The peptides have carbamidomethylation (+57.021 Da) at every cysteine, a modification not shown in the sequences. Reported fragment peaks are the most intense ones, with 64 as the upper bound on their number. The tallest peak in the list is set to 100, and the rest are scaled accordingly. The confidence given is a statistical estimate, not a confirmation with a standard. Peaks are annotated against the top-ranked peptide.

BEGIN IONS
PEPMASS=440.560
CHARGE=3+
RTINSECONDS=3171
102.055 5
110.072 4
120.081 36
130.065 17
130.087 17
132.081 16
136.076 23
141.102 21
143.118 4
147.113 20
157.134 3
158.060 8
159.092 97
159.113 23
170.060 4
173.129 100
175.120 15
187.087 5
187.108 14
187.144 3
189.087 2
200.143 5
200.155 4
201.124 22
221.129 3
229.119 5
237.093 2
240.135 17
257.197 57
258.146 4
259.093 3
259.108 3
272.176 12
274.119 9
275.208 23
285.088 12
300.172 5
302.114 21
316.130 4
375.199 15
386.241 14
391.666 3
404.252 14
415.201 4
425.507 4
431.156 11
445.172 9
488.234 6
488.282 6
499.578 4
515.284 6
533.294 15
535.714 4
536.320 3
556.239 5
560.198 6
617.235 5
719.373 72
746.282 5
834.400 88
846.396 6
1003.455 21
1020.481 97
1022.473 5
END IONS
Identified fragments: {"102.055": "imm(E)", "130.087": "y1-NH3", "147.113": "y1", "159.092": "imm(W)", "159.113": "a2", "173.129": "SL-CO internal", "187.108": "b2", "201.124": "SL internal", "257.197": "y2-H2O", "258.146": "y4-H2O++", "259.093": "EE internal", "272.176": "LW-CO internal", "274.119": "WD-CO internal", "275.208": "y2", "300.172": "LW internal", "302.114": "WD internal", "316.130": "WE internal", "386.241": "y3-H2O", "404.252": "y3", "415.201": "LWD internal", "431.156": "DWE internal", "445.172": "WEE internal", "515.284": "y4-H2O", "533.294": "y4", "560.198": "DWEE internal", "617.235": "WDWE internal", "719.373": "y5", "834.400": "y6", "1003.455": "y7-NH3", "1020.481": "y7"}
Suggested sequence: VSLWDWEEKK - 0.99
Modifications: none
Monoisotopic mass: 1318.6558 Da
Bonds covered: 8 of 9
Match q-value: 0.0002
Order not shown by the fragments: V1-S2

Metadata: Sample conditions: organism: Treponema phagedenis; material: cell pellet. Proteins were digested with trypsin. Note that the instrument was Q Exactive.